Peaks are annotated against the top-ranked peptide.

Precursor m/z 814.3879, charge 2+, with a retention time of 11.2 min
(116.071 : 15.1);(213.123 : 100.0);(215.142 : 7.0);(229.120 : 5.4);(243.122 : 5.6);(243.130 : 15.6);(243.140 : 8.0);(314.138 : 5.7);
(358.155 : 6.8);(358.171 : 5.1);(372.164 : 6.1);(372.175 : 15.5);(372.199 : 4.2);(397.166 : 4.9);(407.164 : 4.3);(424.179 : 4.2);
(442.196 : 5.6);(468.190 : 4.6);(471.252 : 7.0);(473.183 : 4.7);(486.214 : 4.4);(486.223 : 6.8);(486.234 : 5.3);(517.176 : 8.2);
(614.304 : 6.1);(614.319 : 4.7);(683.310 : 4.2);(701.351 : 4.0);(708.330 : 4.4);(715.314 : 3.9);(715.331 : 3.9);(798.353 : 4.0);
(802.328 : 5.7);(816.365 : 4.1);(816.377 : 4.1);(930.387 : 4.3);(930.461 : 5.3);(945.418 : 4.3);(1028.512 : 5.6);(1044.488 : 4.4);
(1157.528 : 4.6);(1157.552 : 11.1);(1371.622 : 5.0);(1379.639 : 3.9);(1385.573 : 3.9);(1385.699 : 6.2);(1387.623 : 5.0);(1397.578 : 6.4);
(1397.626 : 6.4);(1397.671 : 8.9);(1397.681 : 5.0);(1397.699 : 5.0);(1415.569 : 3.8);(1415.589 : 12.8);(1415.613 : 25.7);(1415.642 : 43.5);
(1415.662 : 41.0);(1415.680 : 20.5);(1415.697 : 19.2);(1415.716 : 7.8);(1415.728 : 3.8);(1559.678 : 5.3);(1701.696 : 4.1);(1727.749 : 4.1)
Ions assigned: 116.071 -> y1 | 213.123 -> y2 | 1028.512 -> y10 | 1157.528 -> y11 | 243.130 -> b2 | 372.175 -> b3 | 471.252 -> b4 | 715.314 -> b6 | 802.328 -> b7 | 930.461 -> b8 | 1415.662 -> b13 | 708.330 -> b13++ | 1397.626 -> b13-H2O | 215.142 -> a2 | 314.138 -> int. PDT | 358.155 -> int. EEV | 473.183 -> int. EVED | 486.223 -> int. PDTTA
Matches:
* IEEVEDSKPDTTAPP 0.99
Calculated monoisotopic mass: 1626.7625 Da
Error: -0.7 ppm
Share of listed intensity explained: 44%
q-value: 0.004
Protein's organism: Homo sapiens
Neutral mass: 1626.761 Da

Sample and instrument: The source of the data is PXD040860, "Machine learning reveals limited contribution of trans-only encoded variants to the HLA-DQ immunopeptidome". This one is from Homo sapiens. Recorded for this sample: run type: fraction series; strain: IHW09052; material: HLA-homozygous B lymphoblastoid cells; medium: RPMI with 15% fetal bovine serum and sodium pyruvate; extract: HLA-DQ-bound peptides (SPVL3 antibody affinity eluate); fraction: RP-HPLC fraction 16. The samples were not digested with a protease. Mass spectrometer: TripleTOF 5600.